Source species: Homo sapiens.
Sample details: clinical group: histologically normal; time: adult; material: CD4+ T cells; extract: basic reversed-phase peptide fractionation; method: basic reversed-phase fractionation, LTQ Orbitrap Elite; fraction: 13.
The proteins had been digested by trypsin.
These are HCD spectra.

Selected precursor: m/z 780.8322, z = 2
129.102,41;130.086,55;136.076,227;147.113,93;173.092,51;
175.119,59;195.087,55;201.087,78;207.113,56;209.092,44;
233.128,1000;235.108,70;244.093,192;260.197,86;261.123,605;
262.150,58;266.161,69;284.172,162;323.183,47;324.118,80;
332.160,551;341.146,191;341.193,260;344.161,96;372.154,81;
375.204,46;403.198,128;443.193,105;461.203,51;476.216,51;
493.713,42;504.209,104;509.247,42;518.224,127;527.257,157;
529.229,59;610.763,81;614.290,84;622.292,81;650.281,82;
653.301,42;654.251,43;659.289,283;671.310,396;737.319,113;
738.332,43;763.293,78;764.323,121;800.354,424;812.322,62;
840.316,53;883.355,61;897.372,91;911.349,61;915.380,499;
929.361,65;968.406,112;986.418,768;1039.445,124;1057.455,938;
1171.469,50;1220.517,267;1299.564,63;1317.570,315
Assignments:
- 233.128: internal-PY-CO
- 1057.455: y11
- 986.418: y10
- 261.123: internal-PY
- 332.160: internal-PYA
- 915.380: y9
- 800.354: y8
- 671.310: y7
- 1317.570: y13
- 659.289: y13²⁺
- 1220.517: y12
- 341.193: y3
- 136.076: imm. Y
- 244.093: b2
- 341.146: b3
- 284.172: y2
- 527.257: y5
- 403.198: internal-PYAA
- 518.224: internal-PYAAD
- 1039.445: y11-H2O
- 968.406: y10-H2O
- 504.209: b4
- 147.113: y1
- 897.372: y9-H2O
- 614.290: y6
- 650.281: y13-H2O²⁺
- 610.763: y12²⁺
- 235.108: internal-YA
- 266.161: y2-H2O
- 929.361: b9-H2O
- 1299.564: y13-H2O
- 529.229: y11²⁺
- 207.113: internal-YA-CO
- 195.087: internal-GH
- 130.086: y1-NH3
- 476.216: a4
- 461.203: internal-EPYA
- 323.183: y3-H2O
- 653.301: y7-H2O
- 493.713: y10²⁺
- 509.247: y5-H2O
- 129.102: y1-H2O
Sequence: (+43.01)-AEPYAADEGSGEGHK
Match confidence: very strong, 99%
Elemental formula: C64H93N19O27
Precursor error: +0.7 ppm
Intensity explained: 85%
Cleavages seen: 12 of 14
From protein: Ubiquitin carboxyl-terminal hydrolase 47 (USP47, Q96K76)
Location: 1036-1050
Taxon: Homo sapiens
Neutral mass: 1559.650 Da
Residues the ladder does not order: A1-E2, G11-E12